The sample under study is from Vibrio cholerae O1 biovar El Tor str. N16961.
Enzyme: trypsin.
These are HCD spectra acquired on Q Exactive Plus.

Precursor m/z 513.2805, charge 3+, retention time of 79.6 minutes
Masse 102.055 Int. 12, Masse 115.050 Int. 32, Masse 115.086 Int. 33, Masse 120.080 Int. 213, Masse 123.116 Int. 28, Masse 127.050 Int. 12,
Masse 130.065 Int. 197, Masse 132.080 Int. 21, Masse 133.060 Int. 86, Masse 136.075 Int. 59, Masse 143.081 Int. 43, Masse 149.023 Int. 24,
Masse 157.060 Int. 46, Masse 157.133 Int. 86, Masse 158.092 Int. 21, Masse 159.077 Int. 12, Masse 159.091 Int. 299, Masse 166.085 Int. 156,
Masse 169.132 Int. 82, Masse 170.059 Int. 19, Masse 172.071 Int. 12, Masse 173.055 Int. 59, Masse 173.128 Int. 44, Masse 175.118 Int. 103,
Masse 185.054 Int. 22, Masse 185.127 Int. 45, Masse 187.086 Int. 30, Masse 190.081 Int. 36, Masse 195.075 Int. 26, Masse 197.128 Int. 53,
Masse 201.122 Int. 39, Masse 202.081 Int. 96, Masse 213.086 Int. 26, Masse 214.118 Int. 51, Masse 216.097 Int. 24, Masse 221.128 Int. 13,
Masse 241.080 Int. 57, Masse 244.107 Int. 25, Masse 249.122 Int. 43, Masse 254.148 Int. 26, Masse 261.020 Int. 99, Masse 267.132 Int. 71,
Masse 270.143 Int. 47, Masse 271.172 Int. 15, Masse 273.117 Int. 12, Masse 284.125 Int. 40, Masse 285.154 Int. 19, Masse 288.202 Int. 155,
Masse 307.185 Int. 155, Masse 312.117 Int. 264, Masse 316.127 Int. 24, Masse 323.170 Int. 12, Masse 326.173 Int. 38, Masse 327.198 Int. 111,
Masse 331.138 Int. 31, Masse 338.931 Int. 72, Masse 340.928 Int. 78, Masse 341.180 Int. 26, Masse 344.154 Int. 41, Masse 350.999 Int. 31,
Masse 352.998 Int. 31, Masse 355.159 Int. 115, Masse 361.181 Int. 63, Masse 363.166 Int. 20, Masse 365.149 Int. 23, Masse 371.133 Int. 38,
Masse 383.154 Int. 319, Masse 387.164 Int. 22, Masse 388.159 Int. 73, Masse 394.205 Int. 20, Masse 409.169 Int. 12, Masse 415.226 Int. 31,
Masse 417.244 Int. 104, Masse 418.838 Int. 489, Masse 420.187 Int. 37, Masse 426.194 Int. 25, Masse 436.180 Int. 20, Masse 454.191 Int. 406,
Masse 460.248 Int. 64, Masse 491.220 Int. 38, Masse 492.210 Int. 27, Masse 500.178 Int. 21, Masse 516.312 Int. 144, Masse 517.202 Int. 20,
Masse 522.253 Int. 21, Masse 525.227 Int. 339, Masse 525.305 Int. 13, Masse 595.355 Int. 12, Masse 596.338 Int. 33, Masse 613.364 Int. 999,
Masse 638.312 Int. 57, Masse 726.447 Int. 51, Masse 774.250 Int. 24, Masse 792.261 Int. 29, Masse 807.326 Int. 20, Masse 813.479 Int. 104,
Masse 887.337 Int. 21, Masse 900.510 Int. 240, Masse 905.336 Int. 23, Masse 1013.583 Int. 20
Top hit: [-17.0265]-QEAAAAISSLPVELR
ID confidence: 99%
PTMs: cyclisation to pyroglutamate on the N-terminus
Chemical formula: C67H112N18O23
Explained intensity: 55%
Bond coverage: 13 of 14
Protein match: DamX-related protein (VC_A0573, Q9KM16)
Order not shown by the fragments: Q1-E2
Fragment assignments: 102.055 = immonium E | 115.086 = AA-CO internal | 143.081 = AA internal | 157.133 = AI-CO internal | 158.092 = y_1-NH3 | 169.132 = PV-CO internal | 173.128 = IS-CO internal | 175.118 = y_1 | 185.127 = AI internal | 197.128 = PV internal | 201.122 = IS internal | 213.086 = a_2 | 214.118 = AAA internal | 241.080 = b_2 | 271.172 = y_2-NH3 | 284.125 = a_3 | 285.154 = AAAA internal | 288.202 = y_2 | 307.185 = y_5++ | 312.117 = b_3 | 355.159 = a_4 | 383.154 = b_4 | 417.244 = y_3 | 426.194 = a_5 | 436.180 = b_5-H2O | 454.191 = b_5 | 516.312 = y_4 | 525.227 = b_6 | 595.355 = y_5-H2O | 596.338 = y_5-NH3 | 613.364 = y_5 | 638.312 = b_7 | 726.447 = y_6 | 813.479 = y_7 | 900.510 = y_8